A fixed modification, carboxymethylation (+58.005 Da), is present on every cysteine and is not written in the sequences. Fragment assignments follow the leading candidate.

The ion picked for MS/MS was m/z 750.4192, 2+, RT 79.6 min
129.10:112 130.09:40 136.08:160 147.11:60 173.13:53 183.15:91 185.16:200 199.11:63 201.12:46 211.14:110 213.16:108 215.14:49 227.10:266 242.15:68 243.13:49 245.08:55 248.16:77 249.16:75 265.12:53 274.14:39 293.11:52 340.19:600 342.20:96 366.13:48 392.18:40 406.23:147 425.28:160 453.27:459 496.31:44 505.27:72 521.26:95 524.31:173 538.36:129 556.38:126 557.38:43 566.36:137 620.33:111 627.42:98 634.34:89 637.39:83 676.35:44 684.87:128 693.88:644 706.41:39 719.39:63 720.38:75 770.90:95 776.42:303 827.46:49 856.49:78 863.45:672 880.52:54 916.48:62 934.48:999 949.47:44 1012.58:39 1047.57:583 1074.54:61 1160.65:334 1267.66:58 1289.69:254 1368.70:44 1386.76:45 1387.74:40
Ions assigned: 147.11 = y1, 248.16 = y2, 406.23 = y4, 521.26 = y5, 620.33 = y6, 719.39 = y7, 776.42 = y8, 863.45 = y9, 934.48 = y10, 1047.57 = y11, 1160.65 = y12, 1289.69 = y13, 1386.76 = y14, 693.88 = y14^2, 211.14 = b2, 340.19 = b3, 453.27 = b4, 566.36 = b5, 637.39 = b6, 880.52 = b9, 129.10 = y1-18, 130.09 = y1-17, 916.48 = y10-18, 706.41 = b7-18, 183.15 = a2, 425.28 = a4, 538.36 = a5, 199.11 = int PE-28, 215.14 = int EL-28, 227.10 = int PE, 243.13 = int EL, 524.31 = int PELLA
Match: IPELLASGVVDSATK
ID confidence: 99%
Not ruled out: none in contention
PTMs: none
Theoretical neutral mass: 1498.8243 Da
Mass error: -0.3 ppm
Bond coverage: 13 of 14
Residues the ladder does not order: S12-A13

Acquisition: Biological source: Sus scrofa. Experimental condition: material: vocal fold; treatment: native (not decellularized). The proteins had been digested by trypsin. Data acquired on Orbitrap Fusion.